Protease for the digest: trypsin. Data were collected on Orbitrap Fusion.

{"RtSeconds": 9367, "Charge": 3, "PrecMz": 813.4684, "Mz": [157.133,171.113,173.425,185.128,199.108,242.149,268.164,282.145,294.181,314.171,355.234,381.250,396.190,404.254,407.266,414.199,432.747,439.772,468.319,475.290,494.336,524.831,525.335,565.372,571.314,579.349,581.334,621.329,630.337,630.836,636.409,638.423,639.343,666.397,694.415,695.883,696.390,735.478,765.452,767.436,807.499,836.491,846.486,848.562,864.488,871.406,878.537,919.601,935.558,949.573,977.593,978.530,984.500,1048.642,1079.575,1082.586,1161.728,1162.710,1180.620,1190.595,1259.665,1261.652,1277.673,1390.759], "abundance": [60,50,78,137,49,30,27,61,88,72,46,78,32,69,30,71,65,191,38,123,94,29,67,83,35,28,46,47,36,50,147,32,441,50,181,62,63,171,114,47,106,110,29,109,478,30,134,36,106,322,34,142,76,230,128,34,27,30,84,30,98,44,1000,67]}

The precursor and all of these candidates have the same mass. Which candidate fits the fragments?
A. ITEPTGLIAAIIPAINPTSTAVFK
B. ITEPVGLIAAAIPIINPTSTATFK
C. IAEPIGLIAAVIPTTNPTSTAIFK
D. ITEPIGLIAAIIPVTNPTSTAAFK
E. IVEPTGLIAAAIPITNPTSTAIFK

IAEPIGLIAAVIPTTNPTSTAIFK, choice C.

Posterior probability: 0.99
Identified fragments: 294.181 (y2); 407.266 (y3); 579.349 (y5); 767.436 (y7); 864.488 (y8); 432.747 (y8^2+); 978.530 (y9); 1079.575 (y10); 1180.620 (y11); 1277.673 (y12); 639.343 (y12^2+); 1390.759 (y13); 695.883 (y13^2+); 185.128 (b2); 314.171 (b3); 581.334 (b6); 694.415 (b7); 807.499 (b8); 878.537 (b9); 949.573 (b10); 1048.642 (b11); 1161.728 (b12); 1259.665 (y12-18); 630.337 (y12-18^2+); 630.836 (y12-17^2+); 157.133 (a2); 171.113 (IG internal); 199.108 (PT internal); 242.149 (AAV internal); 268.164 (PIG internal); 355.234 (GLIA internal); 381.250 (PIGL internal); 414.199 (PTTN internal); 494.336 (PIGLI internal); 565.372 (PIGLIA internal); 696.390 (y13^2+ 13C)